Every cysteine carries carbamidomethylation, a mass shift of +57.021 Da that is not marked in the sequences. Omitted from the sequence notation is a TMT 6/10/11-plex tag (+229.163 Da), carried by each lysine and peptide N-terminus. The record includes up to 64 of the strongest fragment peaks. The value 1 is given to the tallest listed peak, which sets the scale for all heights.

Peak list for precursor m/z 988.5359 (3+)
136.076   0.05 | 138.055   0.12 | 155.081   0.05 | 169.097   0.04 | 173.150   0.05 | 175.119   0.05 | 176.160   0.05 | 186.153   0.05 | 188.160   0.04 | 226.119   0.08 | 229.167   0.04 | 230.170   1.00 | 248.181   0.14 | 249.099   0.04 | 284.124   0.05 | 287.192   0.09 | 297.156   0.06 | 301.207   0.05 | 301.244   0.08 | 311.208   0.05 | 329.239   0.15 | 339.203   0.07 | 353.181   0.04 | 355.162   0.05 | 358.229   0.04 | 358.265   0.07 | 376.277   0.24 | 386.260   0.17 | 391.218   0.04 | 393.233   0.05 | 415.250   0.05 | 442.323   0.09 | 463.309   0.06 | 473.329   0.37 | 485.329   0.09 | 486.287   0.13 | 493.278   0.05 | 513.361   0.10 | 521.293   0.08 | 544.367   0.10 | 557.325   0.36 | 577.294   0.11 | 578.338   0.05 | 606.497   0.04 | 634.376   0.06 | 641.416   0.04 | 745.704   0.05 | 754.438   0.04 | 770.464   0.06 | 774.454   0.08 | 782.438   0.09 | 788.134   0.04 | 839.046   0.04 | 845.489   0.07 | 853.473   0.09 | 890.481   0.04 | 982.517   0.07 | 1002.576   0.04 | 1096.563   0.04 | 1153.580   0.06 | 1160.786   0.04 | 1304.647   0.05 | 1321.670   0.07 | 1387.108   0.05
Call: QGAAPQAENGPAPGLAATTSVATEAPK [0.99]
Monoisotopic mass: 2962.5766 Da
Cleavages seen: 15 of 26
Protein match: Spliceosome associated factor 3, U4/U6 recycling protein (Sart3, D3ZAS8)
Organism: Rattus norvegicus
Neutral mass: 2962.586 Da
Residues the ladder does not order: P5-Q6, P11-A12, P13-V21, T23-E24
Peaks accounted for: 226.119 int GPA; 230.170 tag ion; 297.156 int APQ; 339.203 int APGL; 358.229 b1+; 358.265 y1-H2O+; 376.277 y1+; 415.250 b2+; 473.329 y2+; 486.287 b3+; 544.367 y3+; 557.325 b4+; 754.438 a6+; 774.454 y5+; 782.438 b6+; 845.489 y6+; 853.473 b7+; 982.517 b8+; 1096.563 b9+; 1153.580 b10+; 1304.647 b12-NH3+; 1321.670 b12+

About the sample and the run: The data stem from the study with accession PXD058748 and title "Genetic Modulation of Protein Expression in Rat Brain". Taxonomy: Rattus norvegicus. Recorded for this sample: material: whole brain. Enzyme used for proteolysis: trypsin. Mass spectrometer Orbitrap Fusion, fragmentation HCD.